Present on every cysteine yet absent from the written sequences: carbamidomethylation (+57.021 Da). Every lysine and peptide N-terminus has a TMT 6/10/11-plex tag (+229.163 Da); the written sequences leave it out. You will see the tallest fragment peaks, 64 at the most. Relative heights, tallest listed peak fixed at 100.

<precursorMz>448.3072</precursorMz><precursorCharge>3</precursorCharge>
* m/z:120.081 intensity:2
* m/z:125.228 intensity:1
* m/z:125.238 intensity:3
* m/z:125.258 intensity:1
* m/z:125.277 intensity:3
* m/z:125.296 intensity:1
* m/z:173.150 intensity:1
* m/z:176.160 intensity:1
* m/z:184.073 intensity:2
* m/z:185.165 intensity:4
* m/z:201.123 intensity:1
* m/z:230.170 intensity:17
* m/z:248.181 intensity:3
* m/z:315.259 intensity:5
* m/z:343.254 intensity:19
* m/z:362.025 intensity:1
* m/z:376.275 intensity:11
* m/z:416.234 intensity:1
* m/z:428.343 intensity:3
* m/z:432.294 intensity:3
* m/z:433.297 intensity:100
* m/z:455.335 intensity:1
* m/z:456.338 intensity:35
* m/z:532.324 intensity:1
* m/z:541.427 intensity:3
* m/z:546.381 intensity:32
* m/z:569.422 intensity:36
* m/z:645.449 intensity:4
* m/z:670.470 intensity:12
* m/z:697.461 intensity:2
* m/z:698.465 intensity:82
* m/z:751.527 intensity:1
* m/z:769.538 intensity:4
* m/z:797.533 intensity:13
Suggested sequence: LLLEVIGK (0.99)
Error: -0.3 ppm
Explained intensity: 92%
Backbone bonds with an ion: 7 of 7
Source protein: 2-amino-3-carboxymuconate-6-semialdehyde decarboxylase (ACMSD, A0A8C5AH07)
Location: 276-283
Organism: Gadus morhua
Precursor neutral mass: 1341.900 Da
Order taken from the database: none
Ion assignments: 433.297 y2; 698.465 b4; 569.422 b3; 456.338 b2; 546.381 y3; 343.254 b1; 230.170 tag ion; 797.533 b5; 670.470 a4; 376.275 y1; 315.259 a1; 645.449 y4; 769.538 a5; 428.343 a2; 541.427 a3

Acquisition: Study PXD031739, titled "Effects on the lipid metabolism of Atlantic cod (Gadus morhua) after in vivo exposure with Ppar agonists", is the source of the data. Sample organism: Gadus morhua. The sample: material: liver. The digestion used trypsin. Acquisition details: instrument Q Exactive, fragmentation HCD.